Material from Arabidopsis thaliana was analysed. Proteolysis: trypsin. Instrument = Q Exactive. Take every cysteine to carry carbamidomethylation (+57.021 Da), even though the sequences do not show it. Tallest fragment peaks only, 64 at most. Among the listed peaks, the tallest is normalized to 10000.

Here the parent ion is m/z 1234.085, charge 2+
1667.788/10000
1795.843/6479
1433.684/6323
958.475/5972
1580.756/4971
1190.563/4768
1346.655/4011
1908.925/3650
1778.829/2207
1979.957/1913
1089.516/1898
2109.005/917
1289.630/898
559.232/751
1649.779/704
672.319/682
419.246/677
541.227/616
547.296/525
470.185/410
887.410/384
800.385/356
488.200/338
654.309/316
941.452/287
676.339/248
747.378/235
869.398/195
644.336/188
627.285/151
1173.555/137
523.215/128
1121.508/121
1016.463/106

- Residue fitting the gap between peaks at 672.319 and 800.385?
  Delta = 128.066; match: glutamine (Q) (residue mass 128.059).

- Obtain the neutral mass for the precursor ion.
  Mass (neutral) 2466.155 Da, computed as (m/z − 1.00728) × 2.

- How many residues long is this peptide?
  The peptide is 23 residues long.

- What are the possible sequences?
  SAAEEALQSFSGVTMPNAEQPFR, probability 99%

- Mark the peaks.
  1667.788  y15
1795.843  y16
1433.684  y13
958.475  y8
1580.756  y14
1190.563  y10
1346.655  y12
1908.925  y17
1778.829  y16-NH3
1979.957  y18
1089.516  y9
2109.005  y19
1289.630  y11
559.232  b6
1649.779  y15-H2O
672.319  b7
541.227  b6-H2O
547.296  y4
470.185  b5-H2O
887.410  b9
800.385  b8
488.200  b5
654.309  b7-H2O
941.452  y8-NH3
676.339  y5
747.378  y6
869.398  b9-H2O
1121.508  b11
1016.463  b10-H2O